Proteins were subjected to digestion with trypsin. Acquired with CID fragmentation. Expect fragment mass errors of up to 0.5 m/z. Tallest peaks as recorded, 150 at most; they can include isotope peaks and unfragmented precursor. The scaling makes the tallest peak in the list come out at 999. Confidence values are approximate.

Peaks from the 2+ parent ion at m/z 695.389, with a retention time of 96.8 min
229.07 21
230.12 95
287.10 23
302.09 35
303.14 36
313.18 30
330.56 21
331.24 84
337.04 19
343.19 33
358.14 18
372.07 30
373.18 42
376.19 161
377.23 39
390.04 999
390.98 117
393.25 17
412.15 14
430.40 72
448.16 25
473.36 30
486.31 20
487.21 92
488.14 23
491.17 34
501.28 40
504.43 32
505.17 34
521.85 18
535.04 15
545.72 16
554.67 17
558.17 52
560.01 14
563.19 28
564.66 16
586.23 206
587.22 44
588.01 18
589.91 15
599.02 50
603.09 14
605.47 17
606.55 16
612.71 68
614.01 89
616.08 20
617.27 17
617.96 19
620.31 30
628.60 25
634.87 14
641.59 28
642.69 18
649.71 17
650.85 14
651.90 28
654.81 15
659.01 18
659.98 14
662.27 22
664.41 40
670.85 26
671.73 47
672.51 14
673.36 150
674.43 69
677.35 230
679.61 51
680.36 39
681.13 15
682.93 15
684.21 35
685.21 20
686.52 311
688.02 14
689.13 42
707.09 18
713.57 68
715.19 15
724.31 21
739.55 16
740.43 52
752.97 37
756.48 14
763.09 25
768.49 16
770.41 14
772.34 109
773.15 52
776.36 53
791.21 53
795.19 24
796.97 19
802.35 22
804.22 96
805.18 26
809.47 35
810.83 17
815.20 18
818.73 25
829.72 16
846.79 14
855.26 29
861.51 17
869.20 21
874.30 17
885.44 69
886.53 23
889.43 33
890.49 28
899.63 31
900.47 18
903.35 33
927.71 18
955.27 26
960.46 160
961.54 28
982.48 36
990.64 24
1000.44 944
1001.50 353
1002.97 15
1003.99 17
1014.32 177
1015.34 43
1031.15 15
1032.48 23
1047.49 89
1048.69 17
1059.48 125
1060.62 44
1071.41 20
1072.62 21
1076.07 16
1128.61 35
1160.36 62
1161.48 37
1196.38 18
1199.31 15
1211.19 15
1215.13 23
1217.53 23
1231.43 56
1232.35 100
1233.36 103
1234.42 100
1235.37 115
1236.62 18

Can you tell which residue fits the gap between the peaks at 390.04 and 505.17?
Measured gap 115.13 versus residue mass 115.03: a match to aspartate (D).

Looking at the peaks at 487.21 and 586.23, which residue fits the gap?
The difference is 99.02, which corresponds to valine (V), residue mass 99.07.

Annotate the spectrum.
390.04 y4
505.17 y5
804.22 y7
903.35 y8
960.46 y9
1059.48 y10
331.24 b1
487.21 b3
586.23 b4
772.34 b5
1000.44 b7
1071.41 b8
1128.61 b9
302.09 y3-NH3
372.07 y4-H2O
982.48 b7-H2O
303.14 a1
686.52 prec-H2O++
390.98 y4 iso1
587.22 b4 iso1
773.15 b5 iso1
805.18 y7 iso1
961.54 y9 iso1
1001.50 b7 iso1
1060.62 y10 iso1

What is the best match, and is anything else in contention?
(tmt)-TVGVWIDAGSR
Conf.: 99%

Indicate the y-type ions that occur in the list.
y4, y5, y7, y8, y9 and y10.

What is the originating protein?
Cytochrome b-c1 complex subunit 1, mitochondrial (Uqcrc1, Q9CZ13, Mus musculus), residues 70 to 80.